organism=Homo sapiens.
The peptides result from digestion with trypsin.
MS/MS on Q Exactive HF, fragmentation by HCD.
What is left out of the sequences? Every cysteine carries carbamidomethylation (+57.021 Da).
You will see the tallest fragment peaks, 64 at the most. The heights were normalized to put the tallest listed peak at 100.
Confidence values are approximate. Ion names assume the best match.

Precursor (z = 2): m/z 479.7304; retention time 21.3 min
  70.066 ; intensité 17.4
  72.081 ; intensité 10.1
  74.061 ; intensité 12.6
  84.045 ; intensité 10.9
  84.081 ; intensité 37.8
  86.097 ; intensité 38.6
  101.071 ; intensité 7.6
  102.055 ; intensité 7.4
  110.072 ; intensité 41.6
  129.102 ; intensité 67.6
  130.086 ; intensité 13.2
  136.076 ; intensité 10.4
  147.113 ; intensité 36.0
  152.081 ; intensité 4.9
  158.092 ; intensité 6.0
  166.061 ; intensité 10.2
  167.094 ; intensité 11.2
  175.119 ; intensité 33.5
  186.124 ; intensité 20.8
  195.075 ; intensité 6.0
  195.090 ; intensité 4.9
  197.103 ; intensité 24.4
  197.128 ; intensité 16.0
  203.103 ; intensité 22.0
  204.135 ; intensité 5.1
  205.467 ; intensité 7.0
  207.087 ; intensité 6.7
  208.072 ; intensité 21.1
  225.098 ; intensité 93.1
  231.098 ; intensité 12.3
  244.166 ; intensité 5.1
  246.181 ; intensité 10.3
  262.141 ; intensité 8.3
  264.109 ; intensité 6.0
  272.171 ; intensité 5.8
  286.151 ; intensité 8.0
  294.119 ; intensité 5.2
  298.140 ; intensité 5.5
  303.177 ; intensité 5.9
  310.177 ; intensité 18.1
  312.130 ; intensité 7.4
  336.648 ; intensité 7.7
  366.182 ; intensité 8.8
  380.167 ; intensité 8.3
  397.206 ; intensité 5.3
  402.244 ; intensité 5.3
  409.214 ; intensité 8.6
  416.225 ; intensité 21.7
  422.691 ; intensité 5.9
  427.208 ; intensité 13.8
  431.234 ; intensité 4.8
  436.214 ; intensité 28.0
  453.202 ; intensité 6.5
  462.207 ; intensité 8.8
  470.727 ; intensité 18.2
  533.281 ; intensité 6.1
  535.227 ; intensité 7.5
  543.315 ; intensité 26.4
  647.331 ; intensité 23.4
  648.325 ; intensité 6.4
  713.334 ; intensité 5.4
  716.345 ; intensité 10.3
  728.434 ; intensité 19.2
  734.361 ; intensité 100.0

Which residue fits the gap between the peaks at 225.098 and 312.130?
Between the peaks lies a gap of 87.032, matching serine (S), for which the residue mass is 87.032.

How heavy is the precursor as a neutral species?
957.446 Da, calculated as (m/z − 1.00728) × 2.

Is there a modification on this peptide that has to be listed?
Nope.

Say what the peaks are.
175.119 y1 +R | 303.177 y2 +Q | 402.244 y3 +V | 533.281 y4 +M | 647.331 y5 +N | 734.361 y6 +S | 436.214 y7^2+ +H | 225.098 b2 +SH | 312.130 b3 +S | 158.092 y1-NH3 | 286.151 y2-NH3 | 716.345 y6-H2O | 427.208 y7-H2O^2+ | 207.087 b2-H2O | 294.119 b3-H2O | 197.103 a2 | 470.727 p-H2O^2+ | 72.081 V immonium | 84.045 Q-NH3 immonium | 101.071 Q immonium | 110.072 H immonium

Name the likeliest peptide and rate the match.
  SHSNMVQR | confident

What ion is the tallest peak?
The ion at m/z 734.361 is y6, corresponding to the last 6 residues (SNMVQR), charge 1+.

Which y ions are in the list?
y1, y2, y3, y4, y5, y6 and y7.

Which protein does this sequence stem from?
Inositol 1,4,5-trisphosphate-gated calcium channel ITPR2 (ITPR2, Q14571), residues 1566 to 1573.

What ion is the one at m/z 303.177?
m/z 303.177 = y2; the last 2 residues (QR), charge 1+.